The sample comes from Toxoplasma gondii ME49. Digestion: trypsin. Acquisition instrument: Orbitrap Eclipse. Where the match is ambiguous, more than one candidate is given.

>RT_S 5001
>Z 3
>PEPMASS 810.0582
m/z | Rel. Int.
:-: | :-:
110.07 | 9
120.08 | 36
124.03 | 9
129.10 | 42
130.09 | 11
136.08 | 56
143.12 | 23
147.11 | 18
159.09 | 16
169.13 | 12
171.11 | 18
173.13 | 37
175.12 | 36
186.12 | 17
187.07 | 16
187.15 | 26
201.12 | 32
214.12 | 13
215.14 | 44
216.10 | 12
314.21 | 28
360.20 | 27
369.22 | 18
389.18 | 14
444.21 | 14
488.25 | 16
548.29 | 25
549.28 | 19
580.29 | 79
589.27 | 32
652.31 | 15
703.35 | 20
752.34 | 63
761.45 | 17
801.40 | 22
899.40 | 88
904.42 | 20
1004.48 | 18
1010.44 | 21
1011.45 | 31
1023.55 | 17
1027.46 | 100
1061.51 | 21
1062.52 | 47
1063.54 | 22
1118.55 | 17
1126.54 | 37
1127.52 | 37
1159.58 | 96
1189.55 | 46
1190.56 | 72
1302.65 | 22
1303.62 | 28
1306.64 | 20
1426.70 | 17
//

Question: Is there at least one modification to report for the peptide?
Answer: Yes, the peptide carries carbamidomethylation on C4.

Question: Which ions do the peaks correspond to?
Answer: 175.12 = y1 +R | 360.20 = y3 +AN | 589.27 = y5 +ND | 752.34 = y6 +Y | 899.40 = y7 +F | 1027.46 = y8 +Q | 1126.54 = y9 +V | 703.35 = b6 | 904.42 = b8 +SN | 1189.55 = b11 +VGE | 1302.65 = b12 +L | 1127.52 = b20^2 | 1010.44 = y8-NH3 | 1061.51 = b19-H2O^2 | 120.08 = imm F | 136.08 = imm Y

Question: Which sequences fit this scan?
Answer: KISC[Carbamidomethyl]DVSNVGELVQFYNDANR
Probability: 99%
Lower-ranked matches: none in contention

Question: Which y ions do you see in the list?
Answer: y1, y3, y5, y6, y7, y8 and y9.

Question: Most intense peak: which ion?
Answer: The peak at m/z 1027.46 is assigned to y8, which represents the last 8 residues (QFYNDANR), charge 1+.